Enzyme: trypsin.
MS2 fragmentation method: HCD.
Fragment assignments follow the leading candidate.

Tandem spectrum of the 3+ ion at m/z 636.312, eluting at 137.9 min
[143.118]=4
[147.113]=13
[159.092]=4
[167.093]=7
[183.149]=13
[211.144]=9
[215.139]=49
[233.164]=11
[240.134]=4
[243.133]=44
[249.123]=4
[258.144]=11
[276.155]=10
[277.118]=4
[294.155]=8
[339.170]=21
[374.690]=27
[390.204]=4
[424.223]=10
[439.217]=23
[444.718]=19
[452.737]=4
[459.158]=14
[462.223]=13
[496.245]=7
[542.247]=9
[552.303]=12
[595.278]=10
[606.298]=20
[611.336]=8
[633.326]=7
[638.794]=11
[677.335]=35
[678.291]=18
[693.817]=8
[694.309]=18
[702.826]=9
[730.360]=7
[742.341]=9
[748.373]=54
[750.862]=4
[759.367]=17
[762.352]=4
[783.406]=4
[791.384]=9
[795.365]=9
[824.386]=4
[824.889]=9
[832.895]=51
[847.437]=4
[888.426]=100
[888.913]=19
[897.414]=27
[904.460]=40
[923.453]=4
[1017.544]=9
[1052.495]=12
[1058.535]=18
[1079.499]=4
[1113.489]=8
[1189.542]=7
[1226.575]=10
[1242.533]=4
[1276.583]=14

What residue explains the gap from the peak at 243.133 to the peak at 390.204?
The residue mass of phenylalanine (F) is 147.068, which matches the gap of 147.071.

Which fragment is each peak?
147.113 [y1+] | 215.139 [a2+] | 243.133 [b2+] | 249.123 [internal EF-CO] | 258.144 [y2-H2O+] | 276.155 [y2+] | 277.118 [internal EF] | 390.204 [b3+] | 439.217 [y3+] | 462.223 [y7++] | 552.303 [y4+] | 595.278 [y9++] | 638.794 [y10++] | 693.817 [y11-H2O++] | 694.309 [y11-NH3++] | 702.826 [y11++] | 750.862 [y12-NH3++] | 759.367 [y12++] | 791.384 [y6-H2O+] | 824.386 [y13-NH3++] | 832.895 [y13++] | 888.426 [y14-H2O++] | 888.913 [y14-NH3++] | 897.414 [y14++] | 923.453 [y7+] | 1052.495 [y8+] | 1189.542 [y9+] | 1226.575 [b10+] | 1276.583 [y10+]

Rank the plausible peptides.
1) IEFLQSHENQEIYQ(+0.98)K 99%

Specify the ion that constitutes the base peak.
The ion y14-H2O++ accounts for m/z 888.426: the last 14 residues (EFLQSHENQEIYQK), charge 2+ after loss of water.

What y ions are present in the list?
y1, y2, y3, y4, y7, y8, y9, y10, y11, y12, y13 and y14.

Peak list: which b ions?
b2, b3 and b10.